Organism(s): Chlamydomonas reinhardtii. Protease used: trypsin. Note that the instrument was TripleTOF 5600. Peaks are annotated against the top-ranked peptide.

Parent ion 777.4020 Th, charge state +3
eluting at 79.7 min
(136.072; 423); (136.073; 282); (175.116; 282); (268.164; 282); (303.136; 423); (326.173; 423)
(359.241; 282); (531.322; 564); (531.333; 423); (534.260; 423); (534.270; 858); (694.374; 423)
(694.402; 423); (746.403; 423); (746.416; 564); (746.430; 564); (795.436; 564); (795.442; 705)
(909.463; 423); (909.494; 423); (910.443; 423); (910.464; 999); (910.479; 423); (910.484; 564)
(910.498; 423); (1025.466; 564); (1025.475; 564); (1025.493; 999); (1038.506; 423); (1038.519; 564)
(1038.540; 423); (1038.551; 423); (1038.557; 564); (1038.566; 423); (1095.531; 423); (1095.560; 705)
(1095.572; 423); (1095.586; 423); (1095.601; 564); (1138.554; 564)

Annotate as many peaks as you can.
136.07 [imm. Y], 175.12 [y1], 268.16 [internal GPL], 326.17 [internal PLD], 359.24 [y3], 531.32 [y5], 534.27 [b4], 746.42 [b6], 795.44 [y7], 909.49 [b7], 910.46 [y8], 1025.49 [y9], 1038.52 [b8], 1095.56 [b9], 1138.55 [y10]

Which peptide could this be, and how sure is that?
* YRVDVLYEGPLDDTYATAIR: 0.99

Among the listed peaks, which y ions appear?
y1, y3, y5, y7, y8, y9 and y10.

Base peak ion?
You are looking at y8 at m/z 910.464, which corresponds to the last 8 residues (DTYATAIR), charge 1+.